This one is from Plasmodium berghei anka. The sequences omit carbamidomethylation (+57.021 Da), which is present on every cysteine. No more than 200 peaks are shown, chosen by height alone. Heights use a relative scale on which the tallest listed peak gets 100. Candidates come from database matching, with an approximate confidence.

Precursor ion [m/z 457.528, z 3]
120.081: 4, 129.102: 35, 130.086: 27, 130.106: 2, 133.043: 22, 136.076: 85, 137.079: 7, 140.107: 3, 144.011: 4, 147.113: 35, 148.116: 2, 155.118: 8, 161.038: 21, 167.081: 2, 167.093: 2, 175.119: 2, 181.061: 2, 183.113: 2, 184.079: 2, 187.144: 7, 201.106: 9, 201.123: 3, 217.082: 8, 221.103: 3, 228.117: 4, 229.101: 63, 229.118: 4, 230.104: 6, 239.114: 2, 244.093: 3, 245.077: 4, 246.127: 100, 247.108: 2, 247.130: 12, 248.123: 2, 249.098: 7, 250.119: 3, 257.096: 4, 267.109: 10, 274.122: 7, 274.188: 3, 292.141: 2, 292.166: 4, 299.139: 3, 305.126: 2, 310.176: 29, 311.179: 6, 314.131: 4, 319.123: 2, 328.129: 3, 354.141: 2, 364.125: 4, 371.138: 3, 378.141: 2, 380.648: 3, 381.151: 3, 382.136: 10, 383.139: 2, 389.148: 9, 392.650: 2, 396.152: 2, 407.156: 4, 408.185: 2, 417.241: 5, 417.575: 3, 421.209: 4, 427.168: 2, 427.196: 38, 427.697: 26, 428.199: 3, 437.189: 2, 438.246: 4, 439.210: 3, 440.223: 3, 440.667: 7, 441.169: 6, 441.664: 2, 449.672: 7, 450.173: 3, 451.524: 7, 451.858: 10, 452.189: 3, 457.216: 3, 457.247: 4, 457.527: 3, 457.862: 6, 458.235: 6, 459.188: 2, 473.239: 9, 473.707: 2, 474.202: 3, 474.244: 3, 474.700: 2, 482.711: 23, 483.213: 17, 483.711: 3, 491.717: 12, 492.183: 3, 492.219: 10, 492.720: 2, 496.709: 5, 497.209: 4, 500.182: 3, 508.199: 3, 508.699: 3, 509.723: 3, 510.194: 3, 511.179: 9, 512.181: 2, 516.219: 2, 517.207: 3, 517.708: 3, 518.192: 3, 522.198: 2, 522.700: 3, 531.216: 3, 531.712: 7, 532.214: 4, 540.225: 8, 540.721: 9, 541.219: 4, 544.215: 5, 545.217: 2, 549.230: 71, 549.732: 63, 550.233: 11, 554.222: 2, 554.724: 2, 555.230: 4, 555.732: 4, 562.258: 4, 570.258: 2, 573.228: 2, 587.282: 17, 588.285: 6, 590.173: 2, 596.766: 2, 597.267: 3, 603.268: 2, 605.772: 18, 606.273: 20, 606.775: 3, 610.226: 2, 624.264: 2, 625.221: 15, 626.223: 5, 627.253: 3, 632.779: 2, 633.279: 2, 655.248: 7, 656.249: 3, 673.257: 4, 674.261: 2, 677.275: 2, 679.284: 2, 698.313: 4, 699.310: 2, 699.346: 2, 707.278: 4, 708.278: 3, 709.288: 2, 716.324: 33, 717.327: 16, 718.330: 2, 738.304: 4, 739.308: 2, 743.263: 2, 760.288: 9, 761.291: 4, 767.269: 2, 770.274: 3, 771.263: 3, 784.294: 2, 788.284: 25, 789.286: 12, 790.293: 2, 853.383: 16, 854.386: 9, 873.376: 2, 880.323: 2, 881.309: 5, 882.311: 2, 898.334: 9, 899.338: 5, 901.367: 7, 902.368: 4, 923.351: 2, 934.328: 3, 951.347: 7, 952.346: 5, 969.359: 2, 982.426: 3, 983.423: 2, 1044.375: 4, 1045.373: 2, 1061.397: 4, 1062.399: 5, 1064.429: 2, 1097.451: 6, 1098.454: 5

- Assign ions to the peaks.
  147.113 → y(1) +K
310.176 → y(2) +Y
473.239 → y(3) +Y
587.282 → y(4) +N
716.324 → y(5) +E
853.383 → y(6) +H
427.196 → y(6)(2+)
982.426 → y(7) +E
491.717 → y(7)(2+)
1097.451 → y(8) +D
549.230 → y(8)(2+)
605.772 → y(9)(2+) +I
274.122 → b(2) +CI
389.148 → b(3) +D
518.192 → b(4) +E
655.248 → b(5) +H
328.129 → b(5)(2+)
784.294 → b(6) +E
392.650 → b(6)(2+)
898.334 → b(7) +N
449.672 → b(7)(2+)
1061.397 → b(8) +Y
129.102 → y(1)-H2O
130.086 → y(1)-NH3
292.166 → y(2)-H2O
570.258 → y(4)-NH3
698.313 → y(5)-H2O
482.711 → y(7)-H2O(2+)
540.225 → y(8)-H2O(2+)
540.721 → y(8)-NH3(2+)
596.766 → y(9)-H2O(2+)
371.138 → b(3)-H2O
500.182 → b(4)-H2O
319.123 → b(5)-H2O(2+)
880.323 → b(7)-H2O
881.309 → b(7)-NH3
440.667 → b(7)-H2O(2+)
1044.375 → b(8)-NH3
522.198 → b(8)-H2O(2+)
133.043 → a(1)
246.127 → a(2)
627.253 → a(5)
451.524 → parent-H2O(3+)
457.527 → parent(3+)
201.123 → int. ID-CO
217.082 → int. DE-CO
229.118 → int. ID
239.114 → int. EH-CO
244.093 → int. EN
245.077 → int. DE
249.098 → int. EH-H2O
267.109 → int. EH
364.125 → int. DEH-H2O
378.141 → int. EHE-H2O
381.151 → int. HEN
382.136 → int. DEH
396.152 → int. EHE
407.156 → int. ENY
510.194 → int. EHEN
511.179 → int. DEHE
544.215 → int. HENY
136.076 → imm. Y
130.106 → y(1)-H2O 13C
137.079 → imm. Y 13C
148.116 → y(1) 13C
247.130 → a(2) 13C
311.179 → y(2) 13C
383.139 → int. DEH 13C
427.697 → y(6)(2+) 13C
428.199 → y(6)(2+) 13C2
441.169 → b(7)-H2O(2+) 13C
441.664 → b(7)-H2O(2+) 13C2
450.173 → b(7)(2+) 13C
451.858 → parent-H2O(3+) 13C
452.189 → parent-H2O(3+) 13C2
474.244 → y(3) 13C
483.213 → y(7)-H2O(2+) 13C
483.711 → y(7)-H2O(2+) 13C2
492.219 → y(7)(2+) 13C
492.720 → y(7)(2+) 13C2
512.181 → int. DEHE 13C
541.219 → y(8)-NH3(2+) 13C
545.217 → int. HENY 13C
549.732 → y(8)(2+) 13C
550.233 → y(8)(2+) 13C2
588.285 → y(4) 13C
597.267 → y(9)-H2O(2+) 13C
606.273 → y(9)(2+) 13C
606.775 → y(9)(2+) 13C2
656.249 → b(5) 13C
699.310 → y(5)-H2O 13C
717.327 → y(5) 13C
718.330 → y(5) 13C2
854.386 → y(6) 13C
882.311 → b(7)-NH3 13C
899.338 → b(7) 13C
983.423 → y(7) 13C
1045.373 → b(8)-NH3 13C
1062.399 → b(8) 13C
1098.454 → y(8) 13C

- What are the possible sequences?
  CIDEHENYYK
Reliability: 0.99

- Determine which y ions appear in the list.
  y1, y2, y3, y4, y5, y6, y7, y8 and y9.

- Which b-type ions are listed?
  b2, b3, b4, b5, b6, b7 and b8.

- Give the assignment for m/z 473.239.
  The signal at m/z 473.239 is annotated y(3): the last 3 residues (YYK), charge 1+.

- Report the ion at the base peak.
  Identity of m/z 246.127: a(2) - the first 2 residues (CI), charge 1+, minus CO.